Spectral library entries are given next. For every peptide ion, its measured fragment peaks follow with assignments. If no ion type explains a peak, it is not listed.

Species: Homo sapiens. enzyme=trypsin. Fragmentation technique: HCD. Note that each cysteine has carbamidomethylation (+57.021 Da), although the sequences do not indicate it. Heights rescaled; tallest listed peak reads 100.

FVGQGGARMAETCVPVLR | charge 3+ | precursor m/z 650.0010
169.133	2	int VP-CO
175.118	9	y1
197.126	1	int VP
219.148	46	a2
242.665	2	y4²⁺
247.142	12	b2
271.175	1	y2-NH3
387.268	1	y3
467.294	3	y4-NH3
484.320	21	y4
583.390	2	y5
730.372	2	y13²⁺
758.884	22	y14²⁺
822.916	5	y15²⁺
842.918	8	y16-NH3²⁺
844.459	6	y7
851.425	100	y16²⁺
900.958	12	y17²⁺
973.506	2	y8
1175.588	2	y10
Chance of being right: 0.99

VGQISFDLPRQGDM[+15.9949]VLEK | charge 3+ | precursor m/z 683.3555
101.071	52	imm. Q
120.081	23	imm. F
129.102	27	a2
130.086	13	y1-NH3
147.113	29	y1
157.097	22	b2
173.129	51	int IS-CO
186.088	22	int GQ
201.124	24	int IS
214.156	8	int QI-CO
242.149	7	int QI
257.162	11	a3
258.145	9	y2-H2O
276.156	10	y2
285.156	74	b3
350.134	9	int SFD
370.247	7	a4
389.241	11	y3
398.241	7	b4
463.217	3	int ISFD
594.807	13	y10²⁺
619.353	11	y11-CH4SO²⁺
635.342	6	y5
651.347	21	y11²⁺
708.857	16	y12²⁺
709.362	18	y12²⁺ isotope
750.395	10	y13-CH4SO²⁺
782.396	23	y13²⁺
793.912	41	y14-CH4SO²⁺
817.407	5	y14-NH3²⁺
825.912	100	y14²⁺
850.454	22	y15-CH4SO²⁺
882.455	56	y15²⁺
942.992	7	y17-CH4SO²⁺
943.494	15	y17-CH4SO²⁺ isotope
966.484	11	y17-NH3²⁺
974.995	27	y17²⁺
Chance of being right: 0.99

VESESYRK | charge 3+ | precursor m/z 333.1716
102.056	76	imm. E
112.088	9	imm. R-NH3
129.103	70	y1-H2O
130.087	39	y1-NH3
136.076	95	imm. Y
147.114	86	y1
189.088	65	int ES-CO
199.072	25	int ES-H2O
201.124	35	a2
217.083	33	int ES
229.120	11	b2
277.159	17	y4²⁺
286.190	4	y2-NH3
303.215	14	y2
341.682	12	y5²⁺
385.196	41	y6²⁺
440.713	100	y7-H2O²⁺
449.720	19	y7²⁺
466.279	20	y3
535.306	9	y4-H2O
536.289	10	y4-NH3
553.311	92	y4
664.348	7	y5-H2O
682.353	31	y5
769.385	15	y6
Chance of being right: 0.99

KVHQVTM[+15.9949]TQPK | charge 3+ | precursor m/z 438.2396
110.071	16	imm. H
129.102	51	y1-H2O
130.086	10	y1-NH3
147.113	20	y1
183.119	8	b3²⁺
212.103	6	int TQ-H2O
226.155	22	y2-H2O
230.114	9	int TQ
237.135	22	int VH
238.634	23	b4-NH3²⁺
244.166	100	y2
247.148	24	b4²⁺
249.090	15	int TM[+15.9949]
266.125	25	int HQ
288.170	9	b5-NH3²⁺
296.682	8	b5²⁺
329.182	6	int QVT
338.694	5	b6-NH3²⁺
347.220	11	b3-H2O
348.203	24	b3-NH3
354.213	12	y3-H2O
355.198	18	y3-NH3
365.194	17	int VHQ
365.229	34	b3
377.151	6	int M[+15.9949]TQ
455.266	5	y4-H2O
473.272	27	y4
476.261	28	b4-NH3
493.288	17	b4
592.357	8	b5
Chance of being right: 0.99

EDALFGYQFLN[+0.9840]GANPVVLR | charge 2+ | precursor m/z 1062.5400
120.081	12	imm. F
136.076	10	imm. Y
175.119	14	y1
185.129	2	int AL
227.066	2	b2-H2O
233.166	2	int LF-CO
245.077	12	b2
261.160	2	int LF
276.136	3	int QF
288.203	19	y2
292.129	6	int YQ
298.104	10	b3-H2O
300.156	7	int DAL
316.115	43	b3
349.153	4	int GYQ
368.159	4	int FGY
387.270	14	y3
401.204	9	a4
411.187	17	b4-H2O
429.201	13	b4
447.225	2	int DALF
496.219	9	int FGYQ
558.257	11	b5-H2O
576.270	6	b5
583.395	42	y5
605.293	2	a6
615.275	12	b6-H2O
633.293	3	b6
697.439	16	y6
768.468	13	y7
796.355	3	b7
825.495	71	y8
923.495	8	y9-NH3
924.418	7	b8
940.524	100	y9
1053.609	56	y10
1071.490	4	b9
1200.680	59	y11
1311.712	12	y12-NH3
1328.742	30	y12
1491.791	11	y13
1548.819	37	y14
1695.887	10	y15
Chance of being right: 0.99